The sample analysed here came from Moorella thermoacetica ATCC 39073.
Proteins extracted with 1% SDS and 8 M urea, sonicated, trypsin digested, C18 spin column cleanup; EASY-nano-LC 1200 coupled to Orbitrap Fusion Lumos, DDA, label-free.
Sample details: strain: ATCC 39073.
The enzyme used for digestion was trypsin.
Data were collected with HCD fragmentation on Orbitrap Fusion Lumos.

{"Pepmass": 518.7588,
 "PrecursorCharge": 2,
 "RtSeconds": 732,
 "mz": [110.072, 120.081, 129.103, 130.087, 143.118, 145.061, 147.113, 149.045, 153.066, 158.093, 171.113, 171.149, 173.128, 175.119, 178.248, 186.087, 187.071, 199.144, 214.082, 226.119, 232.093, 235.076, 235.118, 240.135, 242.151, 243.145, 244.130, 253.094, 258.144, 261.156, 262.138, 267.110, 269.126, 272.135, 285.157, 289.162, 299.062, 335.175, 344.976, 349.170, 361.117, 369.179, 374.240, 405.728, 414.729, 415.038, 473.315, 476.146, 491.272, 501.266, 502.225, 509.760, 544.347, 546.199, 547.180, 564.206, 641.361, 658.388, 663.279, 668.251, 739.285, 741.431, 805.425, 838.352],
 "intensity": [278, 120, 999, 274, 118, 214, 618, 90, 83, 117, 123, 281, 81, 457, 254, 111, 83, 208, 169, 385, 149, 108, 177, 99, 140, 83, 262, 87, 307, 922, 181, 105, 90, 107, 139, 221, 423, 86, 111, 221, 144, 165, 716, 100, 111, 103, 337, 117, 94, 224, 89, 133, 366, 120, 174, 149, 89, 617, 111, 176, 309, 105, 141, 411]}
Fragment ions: 147.113 = y1+, 261.156 = y2+, 374.240 = y3+, 544.347 = y5+, 658.388 = y6+, 805.425 = y7+, 145.061 = b2+, 232.093 = b3+, 564.206 = b6+, 663.279 = b7+, 129.103 = y1-H2O+, 130.087 = y1-NH3+, 243.145 = y2-H2O+, 244.130 = y2-NH3+, 641.361 = y6-NH3+, 741.431 = y7-CH4SO+, 214.082 = b3-H2O+, 361.117 = b4-H2O+, 476.146 = b5-NH3+, 546.199 = b6-H2O+, 547.180 = b6-NH3+, 143.118 = int. AV-CO, 158.093 = int. NA-CO, 171.113 = int. AV, 186.087 = int. NA, 235.076 = int. SM(ox), 285.157 = int. NAV
ID: SGSM(ox)NAVLNK (0.99)
Modified residues: oxidation on M4
Formula: C41H73N13O16S
Theoretical neutral mass: 1035.5019 Da
Matched intensity: 51%
Cleavages seen: 8 of 9
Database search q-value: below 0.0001
Residues whose order the peaks leave open: S1-G2